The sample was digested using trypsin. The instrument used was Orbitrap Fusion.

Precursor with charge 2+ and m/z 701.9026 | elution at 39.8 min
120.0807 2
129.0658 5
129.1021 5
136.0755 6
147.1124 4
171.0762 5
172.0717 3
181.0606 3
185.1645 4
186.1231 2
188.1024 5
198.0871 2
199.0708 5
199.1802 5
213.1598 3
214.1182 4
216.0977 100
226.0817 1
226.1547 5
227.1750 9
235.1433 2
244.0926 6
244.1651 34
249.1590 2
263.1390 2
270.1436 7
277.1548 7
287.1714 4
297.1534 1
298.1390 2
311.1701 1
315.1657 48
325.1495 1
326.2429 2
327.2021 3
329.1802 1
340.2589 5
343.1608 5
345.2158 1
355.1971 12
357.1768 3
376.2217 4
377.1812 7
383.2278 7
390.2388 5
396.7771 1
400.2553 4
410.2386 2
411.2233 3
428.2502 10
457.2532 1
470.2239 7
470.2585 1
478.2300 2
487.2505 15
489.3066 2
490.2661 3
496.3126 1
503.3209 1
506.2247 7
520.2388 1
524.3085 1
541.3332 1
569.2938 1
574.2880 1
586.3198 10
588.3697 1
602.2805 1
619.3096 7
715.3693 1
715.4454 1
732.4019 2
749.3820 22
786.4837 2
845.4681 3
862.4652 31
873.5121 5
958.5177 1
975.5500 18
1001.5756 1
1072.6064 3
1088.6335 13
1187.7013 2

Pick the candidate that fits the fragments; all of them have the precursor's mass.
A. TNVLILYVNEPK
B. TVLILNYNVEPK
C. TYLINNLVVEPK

Answer: A

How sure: 0.99
Identified fragments:
147.1124  y(1)
244.1651  y(2)
487.2505  y(4)
586.3198  y(5)
749.3820  y(6)
862.4652  y(7)
975.5500  y(8)
1088.6335  y(9)
1187.7013  y(10)
216.0977  b(2)
315.1657  b(3)
428.2502  b(4)
541.3332  b(5)
129.1021  y(1)-H2O
226.1547  y(2)-H2O
355.1971  y(3)-H2O
470.2239  y(4)-NH3
569.2938  y(5)-NH3
958.5177  y(8)-NH3
198.0871  b(2)-H2O
199.0708  b(2)-NH3
297.1534  b(3)-H2O
298.1390  b(3)-NH3
410.2386  b(4)-H2O
411.2233  b(4)-NH3
524.3085  b(5)-NH3
188.1024  a(2)
287.1714  a(3)
400.2553  a(4)
185.1645  int(VL-CO)
186.1231  int(NV-CO)
199.1802  int(LI-CO)
213.1598  int(VL)
214.1182  int(NV)
226.0817  int(NE-H2O)
227.1750  int(LI)
235.1433  int(YV-CO)
244.0926  int(NE)
249.1590  int(LY-CO)
263.1390  int(YV)
277.1548  int(LY)
325.1495  int(VNE-H2O)
326.2429  int(VLI)
327.2021  int(NVL)
340.2589  int(LIL)
343.1608  int(VNE)
376.2217  int(LYV)
377.1812  int(YVN)
390.2388  int(ILY)
489.3066  int(ILYV)
490.2661  int(LYVN)
503.3209  int(LILY)
506.2247  int(YVNE)
136.0755  Imm-Y